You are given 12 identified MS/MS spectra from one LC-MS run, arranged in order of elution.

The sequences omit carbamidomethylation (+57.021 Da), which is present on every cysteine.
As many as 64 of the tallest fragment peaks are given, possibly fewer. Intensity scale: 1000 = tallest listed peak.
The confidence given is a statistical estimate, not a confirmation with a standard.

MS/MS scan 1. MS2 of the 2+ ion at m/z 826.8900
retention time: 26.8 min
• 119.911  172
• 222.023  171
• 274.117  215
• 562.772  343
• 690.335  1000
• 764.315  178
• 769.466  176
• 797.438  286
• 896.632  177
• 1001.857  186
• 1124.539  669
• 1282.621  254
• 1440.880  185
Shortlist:
1. SWPSAPDDSKAQAHR 90%
Theoretical neutral mass: 1651.7703 Da; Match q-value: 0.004; Residues whose order the peaks leave open: S1-W2, S4-A5, P6-D8, S9-R15
Annotated peaks: 274.117 b2, 562.772 y10²⁺, 690.335 y13²⁺, 797.438 y7, 1124.539 y10, 1282.621 y12

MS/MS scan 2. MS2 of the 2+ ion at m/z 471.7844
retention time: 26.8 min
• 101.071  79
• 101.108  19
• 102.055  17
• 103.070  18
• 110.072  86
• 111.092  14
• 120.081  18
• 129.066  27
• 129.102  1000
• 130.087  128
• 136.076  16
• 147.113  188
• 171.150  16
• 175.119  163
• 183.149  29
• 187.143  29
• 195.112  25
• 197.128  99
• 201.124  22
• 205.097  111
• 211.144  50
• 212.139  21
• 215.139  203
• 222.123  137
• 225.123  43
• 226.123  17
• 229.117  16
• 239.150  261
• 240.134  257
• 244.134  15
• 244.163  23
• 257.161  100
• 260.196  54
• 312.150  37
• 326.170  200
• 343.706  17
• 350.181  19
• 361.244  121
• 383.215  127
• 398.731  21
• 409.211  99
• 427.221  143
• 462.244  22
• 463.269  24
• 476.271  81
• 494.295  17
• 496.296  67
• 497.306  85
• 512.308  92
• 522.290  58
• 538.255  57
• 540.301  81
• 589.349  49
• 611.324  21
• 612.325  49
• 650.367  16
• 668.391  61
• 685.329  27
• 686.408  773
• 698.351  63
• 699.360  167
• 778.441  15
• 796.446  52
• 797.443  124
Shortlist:
1. KQPLDTLK 99%
Theoretical neutral mass: 941.5546 Da; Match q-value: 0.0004; Residues whose order the peaks leave open: K1-Q2
Annotated peaks: 101.071 Q immonium, 101.108 a1, 129.102 y1-H2O, 130.087 y1-NH3, 147.113 y1, 239.150 b2-H2O, 240.134 b2-NH3, 257.161 b2, 260.196 y2, 326.170 int. PLD, 343.706 y6²⁺, 361.244 y3, 398.731 b7²⁺, 427.221 int. PLDT, 463.269 p-NH3²⁺, 476.271 y4, 540.301 int. PLDTL, 589.349 y5, 668.391 y6-H2O, 686.408 y6, 778.441 b7-H2O, 797.443 y7-NH3

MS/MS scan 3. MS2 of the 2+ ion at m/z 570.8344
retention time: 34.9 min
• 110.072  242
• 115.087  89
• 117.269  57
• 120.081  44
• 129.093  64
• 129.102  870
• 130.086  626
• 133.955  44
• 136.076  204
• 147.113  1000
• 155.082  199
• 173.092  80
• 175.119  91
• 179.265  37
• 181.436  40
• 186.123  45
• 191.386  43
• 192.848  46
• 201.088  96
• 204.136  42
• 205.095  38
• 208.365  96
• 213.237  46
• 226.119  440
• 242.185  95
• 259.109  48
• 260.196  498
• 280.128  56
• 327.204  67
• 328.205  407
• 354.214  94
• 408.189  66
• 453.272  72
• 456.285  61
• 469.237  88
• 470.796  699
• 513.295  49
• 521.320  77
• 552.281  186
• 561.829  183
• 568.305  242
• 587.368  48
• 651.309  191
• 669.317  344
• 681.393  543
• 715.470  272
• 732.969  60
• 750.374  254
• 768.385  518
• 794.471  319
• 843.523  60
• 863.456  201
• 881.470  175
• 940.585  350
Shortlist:
1. [Acetyl]-GTPQKDVIIK 99%
Theoretical neutral mass: 1139.6550 Da; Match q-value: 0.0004; Residues whose order the peaks leave open: none
Annotated peaks: 129.102 y1-H2O, 130.086 y1-NH3, 147.113 y1, 173.092 a2, 201.088 b2, 226.119 int. PQ, 242.185 y2-H2O, 260.196 y2, 280.128 b3-H2O, 354.214 int. PQK, 408.189 b4-H2O, 469.237 int. PQKD, 470.796 y8²⁺, 521.320 y9²⁺, 561.829 p-H2O²⁺, 568.305 int. PQKDV, 587.368 y5, 651.309 b6-H2O, 669.317 b6, 681.393 int. PQKDVI, 715.470 y6, 750.374 b7-H2O, 768.385 b7, 843.523 y7, 863.456 b8-H2O, 881.470 b8, 940.585 y8

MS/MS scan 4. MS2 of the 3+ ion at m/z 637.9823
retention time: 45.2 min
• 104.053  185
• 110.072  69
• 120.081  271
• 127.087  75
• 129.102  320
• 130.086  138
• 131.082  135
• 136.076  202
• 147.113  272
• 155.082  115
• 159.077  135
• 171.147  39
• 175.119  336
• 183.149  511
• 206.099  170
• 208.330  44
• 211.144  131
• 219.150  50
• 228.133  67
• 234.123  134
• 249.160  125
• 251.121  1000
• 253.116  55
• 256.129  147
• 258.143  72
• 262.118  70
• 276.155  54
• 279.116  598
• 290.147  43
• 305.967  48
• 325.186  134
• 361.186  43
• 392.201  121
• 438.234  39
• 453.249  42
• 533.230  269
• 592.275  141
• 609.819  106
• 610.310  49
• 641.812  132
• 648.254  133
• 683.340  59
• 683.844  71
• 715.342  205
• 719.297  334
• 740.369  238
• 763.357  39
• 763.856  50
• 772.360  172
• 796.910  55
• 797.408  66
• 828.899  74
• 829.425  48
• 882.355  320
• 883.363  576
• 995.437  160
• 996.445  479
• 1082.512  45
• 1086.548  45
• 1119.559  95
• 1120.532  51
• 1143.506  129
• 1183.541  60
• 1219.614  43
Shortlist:
1. TGPLNFVTCM[Oxidation]RETLEK 99%
Theoretical neutral mass: 1910.9230 Da; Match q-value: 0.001; Residues whose order the peaks leave open: T1-G2, T8-L14
Annotated peaks: 104.053 M immonium, 120.081 F immonium, 129.102 y1-H2O, 130.086 y1-NH3, 131.082 a2, 147.113 y1, 159.077 b2, 228.133 a3, 256.129 b3, 258.143 y2-H2O, 276.155 y2, 325.186 int. PLN, 361.186 int. NFV, 592.275 y9²⁺, 641.812 y10²⁺, 683.340 y11-CH4SO²⁺, 683.844 y11-CH4SO²⁺ isotope, 715.342 y11²⁺, 740.369 y12-CH4SO²⁺, 763.357 y12-H2O²⁺, 763.856 y12-NH3²⁺, 772.360 y12²⁺, 796.910 y13-CH4SO²⁺, 797.408 y13-CH4SO²⁺ isotope, 828.899 y13²⁺, 1183.541 y9

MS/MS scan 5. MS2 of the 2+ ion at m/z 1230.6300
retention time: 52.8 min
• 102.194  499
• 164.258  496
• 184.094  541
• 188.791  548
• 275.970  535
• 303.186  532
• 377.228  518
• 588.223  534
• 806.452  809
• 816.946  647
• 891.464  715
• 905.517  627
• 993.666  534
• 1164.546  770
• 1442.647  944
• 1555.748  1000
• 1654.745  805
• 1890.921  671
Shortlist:
1. LGVGAATHVVIYDASDQGLYSAPR 90%
Theoretical neutral mass: 2459.2445 Da; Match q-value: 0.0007; Residues whose order the peaks leave open: L1-T7, H8-V9, Y12-D13, A14-D16, Q17-R24
Annotated peaks: 806.452 b9, 891.464 y8, 905.517 b10, 1164.546 y11, 1442.647 y13, 1555.748 y14, 1890.921 y17

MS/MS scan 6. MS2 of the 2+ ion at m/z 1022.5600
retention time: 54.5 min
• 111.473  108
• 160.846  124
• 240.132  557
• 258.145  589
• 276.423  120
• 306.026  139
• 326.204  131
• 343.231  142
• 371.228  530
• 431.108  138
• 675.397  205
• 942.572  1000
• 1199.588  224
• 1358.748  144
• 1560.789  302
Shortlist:
1. GSLLIDSSTIDPAVSKELAK 90%
Theoretical neutral mass: 2043.1100 Da; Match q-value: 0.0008; Residues whose order the peaks leave open: G1-L3, D6-S7, S8-D11, P12-V14, S15-K20
Annotated peaks: 240.132 b3-H2O, 258.145 b3, 343.231 a4, 371.228 b4, 675.397 y6, 942.572 y9, 1358.748 y13, 1560.789 y15

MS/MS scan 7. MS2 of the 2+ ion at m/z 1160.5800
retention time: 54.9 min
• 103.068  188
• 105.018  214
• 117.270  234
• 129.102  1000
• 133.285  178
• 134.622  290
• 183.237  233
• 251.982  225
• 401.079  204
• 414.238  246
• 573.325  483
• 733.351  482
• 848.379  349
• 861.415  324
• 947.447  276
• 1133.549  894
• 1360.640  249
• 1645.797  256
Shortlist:
1. GLKDNFADVQVSVVDCPDLTK 90%
Theoretical neutral mass: 2319.1417 Da; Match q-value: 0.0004; Residues whose order the peaks leave open: G1-D4, N5-F6, A7-D8, V9-V11, S12-V13, P17-K21
Annotated peaks: 129.102 y1-H2O, 414.238 b4, 573.325 y5, 733.351 y6, 848.379 y7, 861.415 b8, 947.447 y8, 1133.549 y10, 1645.797 y15

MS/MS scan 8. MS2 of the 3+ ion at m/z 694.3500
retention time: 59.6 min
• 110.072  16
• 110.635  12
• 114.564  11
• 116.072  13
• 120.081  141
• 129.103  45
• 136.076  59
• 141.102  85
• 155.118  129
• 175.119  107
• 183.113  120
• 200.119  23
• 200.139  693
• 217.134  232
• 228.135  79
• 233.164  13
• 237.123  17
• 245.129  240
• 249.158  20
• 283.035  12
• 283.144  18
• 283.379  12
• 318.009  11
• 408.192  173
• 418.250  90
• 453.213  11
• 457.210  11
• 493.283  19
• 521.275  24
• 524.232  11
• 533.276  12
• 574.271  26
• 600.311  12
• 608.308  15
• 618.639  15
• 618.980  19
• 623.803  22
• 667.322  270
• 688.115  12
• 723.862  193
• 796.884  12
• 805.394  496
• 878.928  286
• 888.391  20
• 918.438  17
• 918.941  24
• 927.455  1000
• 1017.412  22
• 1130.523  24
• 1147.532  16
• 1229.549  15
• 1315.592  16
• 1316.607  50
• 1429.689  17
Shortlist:
1. NIPFYISVLEENEDSRR 99%
Theoretical neutral mass: 2080.0225 Da; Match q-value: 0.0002; Residues whose order the peaks leave open: N1-I2, L9-E10, E11-E13, S15-R16
Annotated peaks: 120.081 F immonium, 136.076 Y immonium, 175.119 y1, 200.139 a2, 217.134 int. PF-CO, 228.135 b2, 245.129 int. PF, 408.192 int. PFY, 418.250 y3, 453.213 y7²⁺, 521.275 int. IPFY, 533.276 y4, 574.271 y9²⁺, 608.308 int. PFYIS, 618.639 y15³⁺, 623.803 y10²⁺, 667.322 y11²⁺, 723.862 y12²⁺, 796.884 y13-NH3²⁺, 805.394 y13²⁺, 878.928 y14²⁺, 888.391 y7-NH3, 918.438 y15-H2O²⁺, 918.941 y15-NH3²⁺, 927.455 y15²⁺, 1017.412 y8-NH3, 1147.532 y9, 1316.607 y11-NH3, 1429.689 y12-NH3

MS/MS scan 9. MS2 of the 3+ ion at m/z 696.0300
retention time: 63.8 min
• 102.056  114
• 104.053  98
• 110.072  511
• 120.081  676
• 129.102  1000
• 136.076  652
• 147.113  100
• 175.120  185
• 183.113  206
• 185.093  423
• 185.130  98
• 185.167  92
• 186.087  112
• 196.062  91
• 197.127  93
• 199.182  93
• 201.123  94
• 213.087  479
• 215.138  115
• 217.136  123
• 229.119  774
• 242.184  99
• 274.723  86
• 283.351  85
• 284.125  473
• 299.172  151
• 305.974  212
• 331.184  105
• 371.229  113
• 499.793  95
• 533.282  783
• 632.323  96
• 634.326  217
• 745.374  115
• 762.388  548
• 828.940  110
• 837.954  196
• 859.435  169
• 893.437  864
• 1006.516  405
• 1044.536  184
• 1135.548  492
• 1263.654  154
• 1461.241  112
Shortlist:
1. DPAQGQLLKELMQTPNFR 99%
Theoretical neutral mass: 2085.0677 Da; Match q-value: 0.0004; Residues whose order the peaks leave open: D1-P2, G5-L8, P15-F17
Annotated peaks: 102.056 E immonium, 104.053 M immonium, 120.081 F immonium, 175.120 y1, 185.093 a2, 186.087 int. QG, 213.087 b2, 284.125 b3, 299.172 int. GQL, 371.229 int. LKE, 533.282 y4, 632.323 y10²⁺, 634.326 y5, 762.388 y6, 828.940 y14-H2O²⁺, 837.954 y14²⁺, 893.437 y7, 1006.516 y8, 1135.548 y9, 1263.654 y10

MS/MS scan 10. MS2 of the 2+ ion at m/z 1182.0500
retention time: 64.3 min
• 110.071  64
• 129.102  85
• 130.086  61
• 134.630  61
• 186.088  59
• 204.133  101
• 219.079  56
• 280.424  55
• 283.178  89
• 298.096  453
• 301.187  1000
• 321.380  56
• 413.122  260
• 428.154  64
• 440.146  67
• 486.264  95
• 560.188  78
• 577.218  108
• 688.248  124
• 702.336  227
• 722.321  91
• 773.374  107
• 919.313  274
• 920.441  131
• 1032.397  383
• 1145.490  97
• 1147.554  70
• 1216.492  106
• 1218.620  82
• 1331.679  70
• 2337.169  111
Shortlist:
1. CHDFQCALLANLFASEGQPGK 99%
Theoretical neutral mass: 2362.0834 Da; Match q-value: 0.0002; Residues whose order the peaks leave open: C1-H2, C6-A7, N11-L12, S15-E16, G17-Q18, G20-K21
Annotated peaks: 110.071 H immonium, 129.102 y1-H2O, 130.086 y1-NH3, 186.088 int. AN, 204.133 y2, 298.096 b2, 301.187 y3, 413.122 b3, 486.264 y5, 560.188 b4, 688.248 b5, 702.336 y7, 722.321 b12²⁺, 773.374 y8, 919.313 b7, 920.441 y9, 1032.397 b8, 1145.490 b9, 1147.554 y11, 1331.679 y13

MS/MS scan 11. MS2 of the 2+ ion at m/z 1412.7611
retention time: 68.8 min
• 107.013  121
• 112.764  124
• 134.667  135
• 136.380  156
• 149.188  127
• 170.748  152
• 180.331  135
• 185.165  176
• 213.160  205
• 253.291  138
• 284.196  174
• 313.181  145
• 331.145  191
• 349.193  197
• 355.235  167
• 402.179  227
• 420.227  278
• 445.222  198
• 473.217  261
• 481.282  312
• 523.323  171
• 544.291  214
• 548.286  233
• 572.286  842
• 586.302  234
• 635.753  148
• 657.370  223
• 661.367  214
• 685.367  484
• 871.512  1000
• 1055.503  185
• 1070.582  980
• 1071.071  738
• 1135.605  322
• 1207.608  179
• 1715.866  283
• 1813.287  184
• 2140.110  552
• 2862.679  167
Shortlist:
1. IVAAGCIPLTLGGDHTITYPILQAMAK 90%
Theoretical neutral mass: 2823.5027 Da; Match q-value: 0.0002; Residues whose order the peaks leave open: I1-V2, G5-C6, P8-L11, G12-I17, T18-Y19, P20-I21, M25-K27
Annotated peaks: 185.165 a2, 213.160 b2, 284.196 b3, 331.145 int. GCI, 349.193 y3, 355.235 b4, 402.179 int. AGCI, 420.227 y4, 523.323 int. PILQA, 544.291 a6, 548.286 y5, 572.286 b6, 661.367 y6, 685.367 b7, 871.512 y8, 1070.582 y20²⁺, 1135.605 y10, 1715.866 y16, 2140.110 y20

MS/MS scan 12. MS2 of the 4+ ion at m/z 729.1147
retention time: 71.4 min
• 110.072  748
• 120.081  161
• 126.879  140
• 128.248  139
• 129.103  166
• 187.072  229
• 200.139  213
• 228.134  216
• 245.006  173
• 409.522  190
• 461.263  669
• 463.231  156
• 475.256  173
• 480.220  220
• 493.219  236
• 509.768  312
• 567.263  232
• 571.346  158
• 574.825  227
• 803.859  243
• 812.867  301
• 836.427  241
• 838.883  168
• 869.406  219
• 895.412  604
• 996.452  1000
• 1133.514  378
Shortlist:
1. GEHGVKEVLNILTNEFHTSMALTGCR 90%
Theoretical neutral mass: 2912.4273 Da; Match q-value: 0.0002; Residues whose order the peaks leave open: G1-E2, H3-V5, K6-V8, N10-I11, T13-F16, S19-L22, T23-R26
Annotated peaks: 110.072 H immonium, 120.081 F immonium, 187.072 b2, 200.139 int. LN-CO, 228.134 int. LN, 475.256 b9²⁺, 480.220 b5, 493.219 y4, 567.263 y10²⁺, 803.859 y14-H2O²⁺, 812.867 y14²⁺, 836.427 b8, 869.406 y15²⁺, 895.412 y8, 996.452 y9, 1133.514 y10

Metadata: The material is from Homo sapiens. Protein cleavage by trypsin. Instrument for these spectra: Q Exactive HF.